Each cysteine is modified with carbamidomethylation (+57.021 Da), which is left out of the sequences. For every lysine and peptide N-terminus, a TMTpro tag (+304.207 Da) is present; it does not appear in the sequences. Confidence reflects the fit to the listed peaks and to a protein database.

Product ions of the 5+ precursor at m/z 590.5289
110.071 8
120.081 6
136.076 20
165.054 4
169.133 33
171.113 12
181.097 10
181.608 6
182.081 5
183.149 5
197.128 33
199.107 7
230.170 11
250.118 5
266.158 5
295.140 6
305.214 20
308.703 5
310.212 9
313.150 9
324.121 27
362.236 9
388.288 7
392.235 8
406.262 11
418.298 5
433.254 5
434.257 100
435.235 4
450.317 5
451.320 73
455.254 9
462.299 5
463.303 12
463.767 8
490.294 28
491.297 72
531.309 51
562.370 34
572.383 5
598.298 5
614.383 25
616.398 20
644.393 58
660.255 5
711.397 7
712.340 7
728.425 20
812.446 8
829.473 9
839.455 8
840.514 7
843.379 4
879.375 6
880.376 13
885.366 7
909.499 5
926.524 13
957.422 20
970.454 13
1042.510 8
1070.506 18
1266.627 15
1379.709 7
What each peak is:
- y1, 451.320
- y2, 614.383
- y3, 728.425
- y4, 829.473
- y5, 926.524
- y5++, 463.767
- b1, 434.257
- b2, 531.309
- b3, 644.393
- b5, 840.514
- y3-NH3, 711.397
- y4-NH3, 812.446
- y5-NH3, 909.499
- y5-NH3++, 455.254
- a1, 406.262
- a3, 616.398
- int. PV-CO, 169.133
- int. GI, 171.113
- int. PT-H2O, 181.097
- int. PV, 197.128
- int. PT, 199.107
- int. PTN-H2O, 295.140
- int. IPV, 310.212
- int. PTN, 313.150
- int. PTVH, 435.235
- int. PTVHY, 598.298
- int. PTVHYN, 712.340
- Imm-H, 110.071
- Imm-Y, 136.076
- intact tag, 305.214
Candidate: EPIPVLPTVHYNMGGIPTNYK (90%)
Modified residues: only the fixed ones; Precursor error: -1.5 ppm; Cleavages seen: 9 of 20; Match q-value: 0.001; Taxon: Homo sapiens; Observed mass: 2947.608 Da; Residues whose order the peaks leave open: P4-V5, L6-I16

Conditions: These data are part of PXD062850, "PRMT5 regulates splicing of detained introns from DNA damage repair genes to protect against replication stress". Taxon: Homo sapiens. Sample conditions: material: Merkel cell carcinoma cells. Digested with trypsin. Recorded with HCD fragmentation (instrument: Orbitrap Eclipse).